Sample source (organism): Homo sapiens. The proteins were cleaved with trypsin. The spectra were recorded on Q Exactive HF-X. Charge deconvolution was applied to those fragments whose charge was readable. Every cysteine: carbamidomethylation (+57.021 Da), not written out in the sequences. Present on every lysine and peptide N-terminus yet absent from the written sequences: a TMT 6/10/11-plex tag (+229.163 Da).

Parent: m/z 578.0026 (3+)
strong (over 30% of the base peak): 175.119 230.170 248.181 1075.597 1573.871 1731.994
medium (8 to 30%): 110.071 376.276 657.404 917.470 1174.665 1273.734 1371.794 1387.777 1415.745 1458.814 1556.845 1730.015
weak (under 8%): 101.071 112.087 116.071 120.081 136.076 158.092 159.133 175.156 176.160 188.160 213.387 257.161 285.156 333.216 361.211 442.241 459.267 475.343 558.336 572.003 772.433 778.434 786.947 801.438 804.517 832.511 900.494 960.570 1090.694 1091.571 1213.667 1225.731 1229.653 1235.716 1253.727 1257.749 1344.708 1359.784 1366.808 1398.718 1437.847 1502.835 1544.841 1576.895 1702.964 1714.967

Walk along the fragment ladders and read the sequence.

With a charge of 3+, the precursor at m/z 578.0026 amounts to 1730.986 Da as a neutral molecule.

From the C-terminus, the y series, with water plus one proton (19.018) as its origin:
y1 175.119: +156.101 = R
y ion 459.267: +284.148 = possibly Q + R
y ion 558.336: +99.069 = V
y ion 657.404: +99.068 = V
y ion 772.433: +115.029 = D
y ion 900.494: +128.061 = Q
y ion 1257.749: +357.255 = K(+229.16)
y ion 1371.794: +114.045 = N
Step from the final y ion to the whole peptide (MH+): 360.20 = M with the terminal +229.16

b series, read from the N-terminus, starting from a proton (1.007):
b1 361.211: +360.204 = M with the terminal +229.16
b3 832.511: +471.300 = possibly K(+229.16) + N
b4 960.570: +128.059 = Q
b5 1075.597: +115.027 = D
b6 1174.665: +99.068 = V
b7 1273.734: +99.069 = V
b8 1387.777: +114.043 = N
b9 1458.814: +71.037 = A
Spacing between the final b ion and MH+ minus water: 255.17 = possibly R + V

b 1458.814 plus y 175.119 differs from the neutral mass plus two protons by 99.07 = V

Peptide match MNKQDVVNAVR; calc. mass 1730.987 Da.

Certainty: firm
Labelled peaks: 101.071 immonium Q, 112.087 immonium R-NH3, 158.092 y1-NH3, 175.119 y1, 230.170 intact tag, 257.161 y2-NH3, 285.156 int. VNA, 333.216 a1, 361.211 b1, 442.241 y4-NH3, 459.267 y4, 558.336 y5, 572.003 precursor-H2O 3+, 657.404 y6, 772.433 y7, 804.517 a3, 832.511 b3, 900.494 y8, 960.570 b4, 1075.597 b5, 1174.665 b6, 1257.749 y9, 1273.734 b7, 1359.784 a8, 1371.794 y10, 1387.777 b8, 1458.814 b9, 1731.994 precursor